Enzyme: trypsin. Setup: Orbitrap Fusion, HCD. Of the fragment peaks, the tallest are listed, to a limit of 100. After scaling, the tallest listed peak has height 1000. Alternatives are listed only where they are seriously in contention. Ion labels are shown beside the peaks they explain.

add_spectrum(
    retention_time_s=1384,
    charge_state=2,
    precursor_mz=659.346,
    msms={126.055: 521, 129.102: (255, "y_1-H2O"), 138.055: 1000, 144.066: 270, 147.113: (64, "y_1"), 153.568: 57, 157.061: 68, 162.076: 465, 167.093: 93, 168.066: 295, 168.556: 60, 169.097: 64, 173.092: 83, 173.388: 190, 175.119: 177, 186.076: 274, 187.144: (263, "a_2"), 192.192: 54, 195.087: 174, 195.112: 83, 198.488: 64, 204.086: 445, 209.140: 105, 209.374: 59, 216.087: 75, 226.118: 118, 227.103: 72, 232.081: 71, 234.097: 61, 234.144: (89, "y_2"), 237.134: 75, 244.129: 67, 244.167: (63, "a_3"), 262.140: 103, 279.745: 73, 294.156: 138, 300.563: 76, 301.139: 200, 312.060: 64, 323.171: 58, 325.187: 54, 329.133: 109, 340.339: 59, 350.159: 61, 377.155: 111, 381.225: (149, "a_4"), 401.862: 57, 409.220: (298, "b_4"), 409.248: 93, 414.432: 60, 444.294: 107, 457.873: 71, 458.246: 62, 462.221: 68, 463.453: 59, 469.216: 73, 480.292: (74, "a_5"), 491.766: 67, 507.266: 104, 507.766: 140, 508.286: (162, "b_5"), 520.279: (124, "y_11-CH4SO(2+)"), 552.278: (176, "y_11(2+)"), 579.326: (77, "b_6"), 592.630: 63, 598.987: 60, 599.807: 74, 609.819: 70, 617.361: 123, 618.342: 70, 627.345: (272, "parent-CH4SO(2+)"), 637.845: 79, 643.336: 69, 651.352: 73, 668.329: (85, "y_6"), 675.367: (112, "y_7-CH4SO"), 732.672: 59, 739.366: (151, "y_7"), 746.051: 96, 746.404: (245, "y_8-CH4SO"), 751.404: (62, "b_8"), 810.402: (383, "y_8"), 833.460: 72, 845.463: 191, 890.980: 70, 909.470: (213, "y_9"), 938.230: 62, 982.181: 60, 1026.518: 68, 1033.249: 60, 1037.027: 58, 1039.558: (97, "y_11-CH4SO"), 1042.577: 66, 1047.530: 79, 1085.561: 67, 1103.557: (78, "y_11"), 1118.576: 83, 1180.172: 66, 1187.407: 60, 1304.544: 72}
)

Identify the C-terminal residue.
K, that is, lysine.

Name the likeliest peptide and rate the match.
TIGHVAATVSM[Oxidation]SK
Match confidence: secure

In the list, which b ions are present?
b4, b5, b6 and b8.